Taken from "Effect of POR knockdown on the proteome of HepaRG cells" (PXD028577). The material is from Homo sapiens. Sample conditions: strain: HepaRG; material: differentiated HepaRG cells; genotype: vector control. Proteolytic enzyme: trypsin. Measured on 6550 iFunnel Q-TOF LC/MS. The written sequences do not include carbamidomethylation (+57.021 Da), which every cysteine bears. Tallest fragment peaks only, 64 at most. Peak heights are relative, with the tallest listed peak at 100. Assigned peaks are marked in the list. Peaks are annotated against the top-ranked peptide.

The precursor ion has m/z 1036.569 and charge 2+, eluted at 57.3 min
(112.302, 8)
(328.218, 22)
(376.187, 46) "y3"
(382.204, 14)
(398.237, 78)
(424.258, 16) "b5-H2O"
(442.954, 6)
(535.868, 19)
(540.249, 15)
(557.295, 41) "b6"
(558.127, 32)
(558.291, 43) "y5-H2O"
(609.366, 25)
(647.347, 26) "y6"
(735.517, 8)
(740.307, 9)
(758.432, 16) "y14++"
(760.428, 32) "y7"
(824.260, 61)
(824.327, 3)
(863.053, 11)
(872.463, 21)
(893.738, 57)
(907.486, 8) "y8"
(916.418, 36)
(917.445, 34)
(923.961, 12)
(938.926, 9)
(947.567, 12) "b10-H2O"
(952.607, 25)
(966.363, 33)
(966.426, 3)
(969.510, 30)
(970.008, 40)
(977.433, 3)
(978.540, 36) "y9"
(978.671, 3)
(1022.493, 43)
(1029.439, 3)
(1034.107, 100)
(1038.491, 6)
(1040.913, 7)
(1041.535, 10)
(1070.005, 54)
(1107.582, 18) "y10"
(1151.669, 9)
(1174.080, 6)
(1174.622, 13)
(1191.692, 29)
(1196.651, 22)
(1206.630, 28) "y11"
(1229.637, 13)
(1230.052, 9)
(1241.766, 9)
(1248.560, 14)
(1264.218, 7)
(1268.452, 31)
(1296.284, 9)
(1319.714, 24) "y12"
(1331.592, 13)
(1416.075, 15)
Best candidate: AGLTVDPVIVEAFLASLSNR
Assignment confidence: 90%
Modifications: none
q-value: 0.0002
Taxon: Homo sapiens
Neutral mass: 2071.123 Da
Residues the ladder does not order: A1-D6, P7-V8, A15-L17, S18-R20